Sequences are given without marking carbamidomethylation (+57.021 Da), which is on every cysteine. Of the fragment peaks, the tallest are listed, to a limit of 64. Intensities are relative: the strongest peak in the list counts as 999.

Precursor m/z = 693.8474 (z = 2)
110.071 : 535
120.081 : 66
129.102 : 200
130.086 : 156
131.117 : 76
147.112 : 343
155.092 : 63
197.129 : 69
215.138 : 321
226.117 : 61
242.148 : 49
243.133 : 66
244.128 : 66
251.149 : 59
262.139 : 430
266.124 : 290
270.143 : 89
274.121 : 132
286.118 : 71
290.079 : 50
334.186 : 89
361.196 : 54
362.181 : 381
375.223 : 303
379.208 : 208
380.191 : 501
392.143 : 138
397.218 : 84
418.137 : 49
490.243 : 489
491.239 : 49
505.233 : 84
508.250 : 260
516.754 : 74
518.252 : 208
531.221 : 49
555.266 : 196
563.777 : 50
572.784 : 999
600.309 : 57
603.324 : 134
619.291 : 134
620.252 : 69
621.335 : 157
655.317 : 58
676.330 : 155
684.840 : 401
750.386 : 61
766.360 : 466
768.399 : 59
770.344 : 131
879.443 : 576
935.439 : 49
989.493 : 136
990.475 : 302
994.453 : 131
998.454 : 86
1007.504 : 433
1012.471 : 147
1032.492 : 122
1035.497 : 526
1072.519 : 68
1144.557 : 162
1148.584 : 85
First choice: EIHQIFEDLDK (almost certain, 99%)
Mods: none; Matched intensity: 72%; Neutral mass: 1385.680 Da
Peak assignments: 110.07 = Imm-H, 120.08 = Imm-F, 129.10 = y1-18, 130.09 = y1-17, 147.11 = y1, 215.14 = a2, 242.15 = internal QI, 243.13 = b2, 244.13 = y2-18, 251.15 = internal IH, 262.14 = y2, 266.12 = internal HQ, 362.18 = b3-18, 375.22 = y3, 379.21 = internal IHQ, 380.19 = b3, 392.14 = internal FED, 508.25 = b4, 563.78 = y9-18(2+), 572.78 = y9(2+), 603.32 = b5-18, 619.29 = y5, 621.34 = b5, 684.84 = p-18(2+), 750.39 = b6-18, 766.36 = y6, 768.40 = b6, 879.44 = y7, 989.49 = y8-18, 990.48 = y8-17, 994.45 = b8-18, 1007.50 = y8, 1012.47 = b8, 1144.56 = y9

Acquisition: The sample: run type: standard. The fragmentation method was HCD. Origin: chemical peptide synthesis.